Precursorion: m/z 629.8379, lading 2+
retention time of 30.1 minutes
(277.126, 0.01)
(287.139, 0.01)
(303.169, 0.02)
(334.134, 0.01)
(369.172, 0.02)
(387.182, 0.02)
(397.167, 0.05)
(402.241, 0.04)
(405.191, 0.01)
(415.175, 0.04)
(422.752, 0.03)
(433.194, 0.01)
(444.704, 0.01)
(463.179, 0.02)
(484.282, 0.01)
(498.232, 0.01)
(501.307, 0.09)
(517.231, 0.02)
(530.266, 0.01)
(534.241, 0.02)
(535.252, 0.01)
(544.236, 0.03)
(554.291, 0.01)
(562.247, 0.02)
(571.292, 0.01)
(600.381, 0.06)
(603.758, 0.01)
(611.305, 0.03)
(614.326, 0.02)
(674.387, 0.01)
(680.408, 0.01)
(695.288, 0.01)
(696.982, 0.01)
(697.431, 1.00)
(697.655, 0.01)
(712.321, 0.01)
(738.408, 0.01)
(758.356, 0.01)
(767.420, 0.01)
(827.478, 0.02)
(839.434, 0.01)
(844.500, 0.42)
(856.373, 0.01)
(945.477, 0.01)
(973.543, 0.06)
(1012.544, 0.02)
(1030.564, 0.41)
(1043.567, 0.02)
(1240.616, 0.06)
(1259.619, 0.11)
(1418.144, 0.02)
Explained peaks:
303.169 → y2+
334.134 → internal GEF
387.182 → a4+
397.167 → b4-H2O+
402.241 → y3+
415.175 → b4+
422.752 → y7++
484.282 → y4-NH3+
501.307 → y4+
544.236 → b5-H2O+
562.247 → b5+
600.381 → y5+
680.408 → y6-NH3+
697.431 → y6+
758.356 → b7+
827.478 → y7-NH3+
839.434 → b8-H2O+
844.500 → y7+
973.543 → y8+
1012.544 → y9-H2O+
1030.564 → y9+
Candidates, best first:
* EVGEFPVVVQR (confidence 0.99)
Molecular formula: C57H91N15O17; Share of listed intensity explained: 80%; Backbone bonds with an ion: 8 of 10; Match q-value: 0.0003

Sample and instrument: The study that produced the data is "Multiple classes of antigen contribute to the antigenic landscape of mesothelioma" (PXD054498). Sample organism: Homo sapiens. The spectra come from peptides that were not subjected to protease digestion. The spectra were recorded on Bruker Daltonics timsTOF series.